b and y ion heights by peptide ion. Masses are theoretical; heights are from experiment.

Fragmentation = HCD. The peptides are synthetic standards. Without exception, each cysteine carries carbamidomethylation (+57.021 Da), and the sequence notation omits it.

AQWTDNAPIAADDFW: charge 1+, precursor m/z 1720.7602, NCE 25
602.257	2	b5
653.257	2	y5
716.300	3	b6
724.294	6	y6
787.337	30	b7
934.430	100	y8
997.474	13	b9
1005.468	16	y9
1068.511	11	b10
1119.510	3	y10
1139.548	9	b11
1234.537	2	y11
1254.575	2	b12
1335.585	3	y12
1369.602	5	b13
1516.670	5	b14
1521.664	6	y13

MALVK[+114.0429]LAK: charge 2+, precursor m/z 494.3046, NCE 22
147.113	23	y1
203.085	74	b2
218.150	15	y2
316.169	37	b3
331.234	10	y3
393.266	42	y6^2
415.237	16	b4
428.784	12	y7^2
573.372	46	y4
657.375	7	b5
672.440	59	y5
770.459	9	b6
785.524	100	y6
841.496	23	b7
856.561	50	y7

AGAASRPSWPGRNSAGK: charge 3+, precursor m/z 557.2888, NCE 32
129.066	19	b2
147.113	18	y1
200.103	19	b3
204.134	14	y2
271.140	3	b4
362.203	1	y4
393.714	31	y8^2
442.722	2	b9^2
486.754	4	y9^2
491.249	3	b10^2
514.273	6	b6
530.270	2	y10^2
578.797	7	y11^2
597.810	2	b12^2
654.831	2	b13^2
656.847	4	y12^2
689.369	7	y7
698.358	21	b8
700.363	28	y13^2
733.866	20	b15^2
735.882	63	y14^2
762.377	39	b16^2
771.400	83	y15^2
786.422	40	y8
799.911	100	y16^2
884.437	13	b9
972.501	2	y9
1156.586	3	y11

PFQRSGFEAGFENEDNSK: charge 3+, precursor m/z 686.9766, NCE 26
147.113	15	y1
234.145	15	y2
245.128	26	b2
348.188	21	y3
410.709	15	b7^2
463.215	27	y4
475.230	100	b8^2
491.709	22	y8^2
510.749	77	b9^2
520.220	14	y9^2
529.288	5	b4
539.259	61	b10^2
555.739	15	y10^2
592.257	26	y5
612.793	32	b11^2
673.342	6	b6
677.315	50	b12^2
706.300	85	y6
734.336	8	b13^2
798.857	6	b14^2
820.410	26	b7
835.343	88	y7
843.871	6	y15^2
856.371	13	b15^2
907.901	45	y16^2
949.453	51	b8
981.435	59	y17^2
982.411	61	y8
1020.490	33	b9
1039.433	73	y9
1077.511	46	b10
1110.470	33	y10

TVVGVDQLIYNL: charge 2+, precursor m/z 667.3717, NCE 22
132.102	16	y1
201.123	47	b2
246.145	73	y2
300.192	17	b3
357.213	7	b4
409.208	72	y3
456.282	32	b5
522.292	16	y4
635.376	9	y5
699.367	12	b7
812.451	54	b8
878.462	14	y7
925.535	100	b9
1034.552	18	y9
1088.599	40	b10
1133.620	17	y10
1202.642	12	b11

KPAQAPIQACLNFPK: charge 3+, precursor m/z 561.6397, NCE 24
147.113	25	y1
244.166	50	y2
297.174	75	b6^2
389.699	12	y6^2
417.745	38	b8^2
425.218	12	y7^2
453.264	25	b9^2
489.247	25	y8^2
496.288	62	b5
505.277	25	y4
533.279	12	b10^2
618.361	38	y5
706.425	88	b7
720.377	62	b13^2
778.392	62	y6
834.483	25	b8
849.429	100	y7
977.487	38	y8